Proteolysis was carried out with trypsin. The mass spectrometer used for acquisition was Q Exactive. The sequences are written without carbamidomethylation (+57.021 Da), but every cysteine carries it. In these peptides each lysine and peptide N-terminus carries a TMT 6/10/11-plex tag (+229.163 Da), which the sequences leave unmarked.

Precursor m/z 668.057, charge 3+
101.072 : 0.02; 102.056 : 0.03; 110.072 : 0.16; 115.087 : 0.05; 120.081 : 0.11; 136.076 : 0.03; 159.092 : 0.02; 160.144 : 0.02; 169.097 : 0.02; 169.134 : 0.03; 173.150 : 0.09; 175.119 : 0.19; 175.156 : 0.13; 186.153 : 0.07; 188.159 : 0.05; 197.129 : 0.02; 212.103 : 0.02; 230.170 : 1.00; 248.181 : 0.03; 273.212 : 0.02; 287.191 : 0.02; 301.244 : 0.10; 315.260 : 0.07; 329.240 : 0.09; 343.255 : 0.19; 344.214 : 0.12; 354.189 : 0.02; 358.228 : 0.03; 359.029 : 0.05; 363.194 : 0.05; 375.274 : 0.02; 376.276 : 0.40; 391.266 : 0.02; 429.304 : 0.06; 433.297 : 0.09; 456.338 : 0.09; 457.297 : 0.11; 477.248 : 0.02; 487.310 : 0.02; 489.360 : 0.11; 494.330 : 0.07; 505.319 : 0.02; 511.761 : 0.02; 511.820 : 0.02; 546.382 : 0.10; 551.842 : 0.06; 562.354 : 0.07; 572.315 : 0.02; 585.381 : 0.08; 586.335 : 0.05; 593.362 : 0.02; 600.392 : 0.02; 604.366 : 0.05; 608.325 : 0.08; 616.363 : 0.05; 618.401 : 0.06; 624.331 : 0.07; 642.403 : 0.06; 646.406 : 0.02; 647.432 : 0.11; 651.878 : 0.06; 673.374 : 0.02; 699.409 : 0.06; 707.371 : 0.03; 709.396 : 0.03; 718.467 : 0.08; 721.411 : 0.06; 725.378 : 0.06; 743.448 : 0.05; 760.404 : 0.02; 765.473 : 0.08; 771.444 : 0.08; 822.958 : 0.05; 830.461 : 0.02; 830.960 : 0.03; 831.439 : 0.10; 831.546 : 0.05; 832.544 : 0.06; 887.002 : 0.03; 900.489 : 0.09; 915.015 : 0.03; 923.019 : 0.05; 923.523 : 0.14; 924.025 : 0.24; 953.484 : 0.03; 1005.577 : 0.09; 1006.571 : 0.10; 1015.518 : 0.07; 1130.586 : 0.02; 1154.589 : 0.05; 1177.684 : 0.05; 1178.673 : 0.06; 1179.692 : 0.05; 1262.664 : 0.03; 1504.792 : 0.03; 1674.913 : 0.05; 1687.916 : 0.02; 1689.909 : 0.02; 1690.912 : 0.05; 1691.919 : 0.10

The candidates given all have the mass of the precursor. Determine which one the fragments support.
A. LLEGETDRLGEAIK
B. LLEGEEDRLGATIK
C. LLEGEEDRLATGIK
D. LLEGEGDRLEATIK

C, which is LLEGEEDRLATGIK.

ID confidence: 99%
Fragment annotation: {"102.056": "Imm-E", "230.170": "cleaved tag", "315.260": "a1", "343.255": "b1", "376.276": "y1", "456.338": "b2", "489.360": "y2", "494.330": "y7++", "546.382": "y3", "551.842": "y8++", "585.381": "b3", "616.363": "y9++", "642.403": "b4", "647.432": "y4", "709.396": "y11++", "718.467": "y5", "743.448": "a5", "771.444": "b5", "830.461": "y13++", "830.960": "y13++ isotope", "831.546": "y6", "900.489": "b6", "1015.518": "b7", "1154.589": "b8-NH3"}